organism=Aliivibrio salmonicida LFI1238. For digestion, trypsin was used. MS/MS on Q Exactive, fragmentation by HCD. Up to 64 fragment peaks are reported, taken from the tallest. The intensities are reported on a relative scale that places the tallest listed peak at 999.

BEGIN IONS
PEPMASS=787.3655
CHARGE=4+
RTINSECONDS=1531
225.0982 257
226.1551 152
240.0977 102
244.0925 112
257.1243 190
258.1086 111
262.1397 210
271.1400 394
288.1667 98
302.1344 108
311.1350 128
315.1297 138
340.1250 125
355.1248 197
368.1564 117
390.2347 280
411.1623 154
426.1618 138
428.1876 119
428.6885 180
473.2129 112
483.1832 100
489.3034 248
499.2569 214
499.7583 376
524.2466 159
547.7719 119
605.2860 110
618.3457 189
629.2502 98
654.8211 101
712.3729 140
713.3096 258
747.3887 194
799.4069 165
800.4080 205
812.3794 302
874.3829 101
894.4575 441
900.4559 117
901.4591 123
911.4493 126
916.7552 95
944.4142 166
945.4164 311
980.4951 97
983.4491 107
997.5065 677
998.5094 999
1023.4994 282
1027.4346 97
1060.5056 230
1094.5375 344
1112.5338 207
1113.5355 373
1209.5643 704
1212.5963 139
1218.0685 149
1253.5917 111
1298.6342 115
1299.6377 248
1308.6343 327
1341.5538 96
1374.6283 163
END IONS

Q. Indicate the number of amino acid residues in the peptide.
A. The peptide has 29 residues.

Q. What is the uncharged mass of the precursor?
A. The m/z less the proton mass (1.00728), all multiplied by 4, is 3145.433 Da.

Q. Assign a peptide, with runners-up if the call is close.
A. AQAQGADAGEQPKQEDDVVDAEFEEVKDK, 0.99

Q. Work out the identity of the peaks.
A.
mz,ion
244.0925,int. GAD
257.1243,int. AQG
258.1086,int. ADA
262.1397,y2
271.1400,b3
315.1297,int. GEQ
390.2347,y3
489.3034,y4
547.7719,y9++
605.2860,y10++
618.3457,y5
654.8211,y11++
713.3096,int. PKQEDD
747.3887,y6
894.4575,y7
916.7552,y25+++
1023.4994,y8
1060.5056,y18++
1094.5375,y9
1209.5643,y10
1308.6343,y11
1374.6283,y25++